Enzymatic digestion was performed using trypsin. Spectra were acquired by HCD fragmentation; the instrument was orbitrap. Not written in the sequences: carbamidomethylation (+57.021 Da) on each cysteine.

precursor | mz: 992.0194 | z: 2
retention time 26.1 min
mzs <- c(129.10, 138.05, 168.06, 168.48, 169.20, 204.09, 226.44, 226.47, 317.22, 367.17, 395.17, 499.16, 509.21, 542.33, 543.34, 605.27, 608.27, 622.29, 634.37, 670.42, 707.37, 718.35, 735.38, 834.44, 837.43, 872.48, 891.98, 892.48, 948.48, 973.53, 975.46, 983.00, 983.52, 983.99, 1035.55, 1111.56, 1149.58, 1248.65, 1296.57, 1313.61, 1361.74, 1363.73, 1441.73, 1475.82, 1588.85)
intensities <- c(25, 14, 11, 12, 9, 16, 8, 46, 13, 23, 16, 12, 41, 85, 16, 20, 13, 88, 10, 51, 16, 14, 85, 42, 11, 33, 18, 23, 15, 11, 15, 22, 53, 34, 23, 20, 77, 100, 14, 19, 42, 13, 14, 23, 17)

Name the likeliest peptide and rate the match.
AEGHNLIVNYSDKPGALGK (confidence 99%)

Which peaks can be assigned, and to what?
1248.65  y12
622.29  b6
735.38  b7
542.33  y6
1149.58  y11
983.52  precursor-NH3++
670.42  y7
1361.74  y13
834.44  b8
509.21  b5
872.48  y9
129.10  y1-H2O
1035.55  y10
367.17  a4
892.48  y17++ isotope
983.00  precursor-H2O++
1111.56  b10
605.27  b6-NH3
1313.61  b12
891.98  y17++
1588.85  y15
395.17  b4
948.48  b9
718.35  b7-NH3
1296.57  b12-NH3
1441.73  b13
317.22  y3

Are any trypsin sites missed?
Zero.

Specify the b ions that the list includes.
b4, b5, b6, b7, b8, b9, b10, b12 and b13.

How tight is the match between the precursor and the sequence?
The computed m/z is 992.0183; the error is therefore +1.1 ppm.